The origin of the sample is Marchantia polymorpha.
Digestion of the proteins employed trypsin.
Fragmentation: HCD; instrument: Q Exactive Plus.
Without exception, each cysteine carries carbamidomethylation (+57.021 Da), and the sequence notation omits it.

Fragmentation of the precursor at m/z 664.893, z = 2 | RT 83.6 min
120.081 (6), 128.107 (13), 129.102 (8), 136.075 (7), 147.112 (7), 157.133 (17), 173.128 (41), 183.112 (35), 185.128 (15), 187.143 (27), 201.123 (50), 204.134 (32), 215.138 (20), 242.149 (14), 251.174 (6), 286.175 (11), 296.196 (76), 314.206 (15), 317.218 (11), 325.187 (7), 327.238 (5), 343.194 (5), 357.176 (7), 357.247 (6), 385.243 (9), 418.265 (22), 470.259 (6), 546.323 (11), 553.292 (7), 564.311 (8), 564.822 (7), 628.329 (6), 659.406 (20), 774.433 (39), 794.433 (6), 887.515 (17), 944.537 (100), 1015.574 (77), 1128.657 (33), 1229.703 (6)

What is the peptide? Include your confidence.
VTLAGLDLQTIGK 99%

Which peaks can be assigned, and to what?
944.537 -> y9 | 1015.574 -> y10 | 296.196 -> b3-H2O | 201.123 -> b2 | 173.128 -> a2 | 774.433 -> y7 | 183.112 -> b2-H2O | 1128.657 -> y11 | 204.134 -> y2 | 187.143 -> int. TL-CO | 418.265 -> y4 | 659.406 -> y6 | 215.138 -> int. TL | 887.515 -> y8 | 157.133 -> int. LA-CO | 185.128 -> int. LA | 314.206 -> b3 | 242.149 -> int. LQ | 286.175 -> int. TLA | 546.323 -> y5 | 317.218 -> y3 | 385.243 -> b4 | 129.102 -> y1-H2O | 147.112 -> y1 | 325.187 -> int. LQT-H2O | 357.176 -> int. DLQ | 357.247 -> a4 | 1229.703 -> y12 | 470.259 -> int. LDLQ | 343.194 -> int. LQT